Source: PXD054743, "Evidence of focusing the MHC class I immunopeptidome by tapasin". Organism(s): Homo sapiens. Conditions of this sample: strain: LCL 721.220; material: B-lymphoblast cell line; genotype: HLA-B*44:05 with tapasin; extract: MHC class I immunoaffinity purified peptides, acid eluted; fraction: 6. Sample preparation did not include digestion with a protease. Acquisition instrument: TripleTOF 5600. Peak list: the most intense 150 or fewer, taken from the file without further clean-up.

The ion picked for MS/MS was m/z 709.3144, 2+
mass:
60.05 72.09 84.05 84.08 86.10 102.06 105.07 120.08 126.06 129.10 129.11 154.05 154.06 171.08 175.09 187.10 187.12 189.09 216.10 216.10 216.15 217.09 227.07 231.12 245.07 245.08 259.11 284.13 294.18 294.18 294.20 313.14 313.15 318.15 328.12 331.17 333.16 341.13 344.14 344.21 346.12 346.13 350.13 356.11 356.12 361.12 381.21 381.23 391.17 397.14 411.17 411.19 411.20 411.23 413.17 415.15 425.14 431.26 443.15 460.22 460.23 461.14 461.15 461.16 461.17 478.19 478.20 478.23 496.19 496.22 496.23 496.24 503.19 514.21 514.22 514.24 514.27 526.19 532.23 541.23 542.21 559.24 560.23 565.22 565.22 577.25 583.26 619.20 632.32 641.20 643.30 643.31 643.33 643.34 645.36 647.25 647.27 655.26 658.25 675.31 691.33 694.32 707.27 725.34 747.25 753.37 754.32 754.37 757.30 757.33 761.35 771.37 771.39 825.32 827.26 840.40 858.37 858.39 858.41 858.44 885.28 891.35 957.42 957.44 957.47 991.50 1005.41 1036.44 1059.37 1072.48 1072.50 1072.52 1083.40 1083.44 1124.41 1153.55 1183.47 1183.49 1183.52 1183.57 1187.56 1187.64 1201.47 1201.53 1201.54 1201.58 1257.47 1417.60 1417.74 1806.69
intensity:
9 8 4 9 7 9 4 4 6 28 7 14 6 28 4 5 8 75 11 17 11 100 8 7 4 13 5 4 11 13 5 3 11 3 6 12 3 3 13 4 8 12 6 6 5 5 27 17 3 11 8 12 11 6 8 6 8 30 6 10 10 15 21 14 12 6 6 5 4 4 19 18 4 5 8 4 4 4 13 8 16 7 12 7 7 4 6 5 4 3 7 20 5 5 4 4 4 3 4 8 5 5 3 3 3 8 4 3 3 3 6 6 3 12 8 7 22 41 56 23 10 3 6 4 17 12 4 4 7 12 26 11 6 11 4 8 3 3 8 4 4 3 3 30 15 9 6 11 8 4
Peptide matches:
* SEEDVSQFDSKF (firm)
Theoretical neutral mass: 1416.6045 Da | Mass error: +6.9 ppm | Bond coverage: 9 of 11 | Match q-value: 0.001 | Observed mass: 1416.614 Da | Stretches of unproven order: S1-E2, K11-F12
Labelled peaks:
294.18 → y2
381.21 → y3
496.24 → y4
643.31 → y5
771.37 → y6
858.39 → y7
957.47 → y8
1072.50 → y9
1201.54 → y10
217.09 → b2
346.13 → b3
461.15 → b4
560.23 → b5
647.25 → b6
478.23 → y4-18
753.37 → y6-18
840.40 → y7-18
1183.52 → y10-18
443.15 → b4-18
542.21 → b5-18
757.30 → b7-18
189.09 → a2
391.17 → internal-QFD
102.06 → Imm-E
120.08 → Imm-F
754.37 → y6-18 iso1